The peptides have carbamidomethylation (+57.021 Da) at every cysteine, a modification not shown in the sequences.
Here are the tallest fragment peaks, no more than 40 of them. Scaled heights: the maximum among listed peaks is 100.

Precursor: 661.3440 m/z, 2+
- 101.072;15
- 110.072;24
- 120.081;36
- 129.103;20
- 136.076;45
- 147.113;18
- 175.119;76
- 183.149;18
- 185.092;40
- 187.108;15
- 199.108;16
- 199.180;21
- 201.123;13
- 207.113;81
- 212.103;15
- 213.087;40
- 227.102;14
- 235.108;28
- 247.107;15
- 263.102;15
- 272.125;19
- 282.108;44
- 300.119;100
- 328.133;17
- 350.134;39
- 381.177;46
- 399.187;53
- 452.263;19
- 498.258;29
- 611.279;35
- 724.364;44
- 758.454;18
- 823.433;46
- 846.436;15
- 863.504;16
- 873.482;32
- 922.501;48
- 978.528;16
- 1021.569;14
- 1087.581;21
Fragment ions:
120.081 → immonium F
175.119 → y1
207.113 → a2
235.108 → b2
350.134 → b3
758.454 → y7
873.482 → y8
1087.581 → y10
ID: SFDVDANIITAR, probability 75%
Precursor neutral mass: 1320.673 Da

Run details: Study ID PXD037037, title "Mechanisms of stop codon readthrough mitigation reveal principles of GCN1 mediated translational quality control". Species in the dataset: Caenorhabditis elegans and Homo sapiens. Worm lysates were used for GFP-Trap or UV-crosslinked biotinylated-probe mRNA pull-down. Bound proteins were digested on-bead with the iST kit (trypsin) and measured label-free on a Q Exactive HF. Digest: trypsin. The peptide ions were fragmented by HCD; the mass spectrometer was Q Exactive HF.